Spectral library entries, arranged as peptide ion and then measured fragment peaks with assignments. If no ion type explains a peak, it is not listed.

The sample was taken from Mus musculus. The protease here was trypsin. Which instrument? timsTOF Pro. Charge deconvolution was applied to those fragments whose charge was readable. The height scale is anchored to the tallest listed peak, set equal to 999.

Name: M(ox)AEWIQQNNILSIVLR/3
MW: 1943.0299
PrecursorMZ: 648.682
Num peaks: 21
348.123 114 b3+
428.231 27 WIQ internal
470.202 20 b4-CH4SO+
500.355 113 y4+
506.206 21 a4+
534.200 215 b4+
585.354 28 y10++
587.387 561 y5+
700.470 999 y6+
757.328 19 b6-H2O+
775.341 114 b6+
813.557 137 y7+
903.403 54 b7+
910.573 27 y8-NH3+
927.593 86 y8+
1041.640 80 y9+
1114.463 81 b9-NH3+
1131.486 64 b9+
1151.682 72 y10-H2O+
1244.582 80 b10+
1280.727 56 y11-NH3+
Conf.: near certain

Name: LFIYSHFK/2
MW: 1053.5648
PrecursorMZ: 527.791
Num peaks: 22
225.098 26 SH internal
233.164 102 a2+
257.139 11 HF-CO internal
261.160 101 b2+
285.134 47 HF internal
294.179 74 y2+
370.150 55 YSH-H2O internal
372.164 74 SHF internal
374.247 30 b3+
388.161 127 YSH internal
413.229 15 y3-H2O+
431.239 203 y3+
500.260 24 y4-H2O+
501.245 91 y4-NH3+
518.272 297 y4+
624.335 11 b5+
663.317 54 y5-H2O+
681.334 906 y5+
776.409 15 y6-H2O+
794.418 999 y6+
923.474 15 y7-H2O+
941.486 434 y7+
Conf.: near certain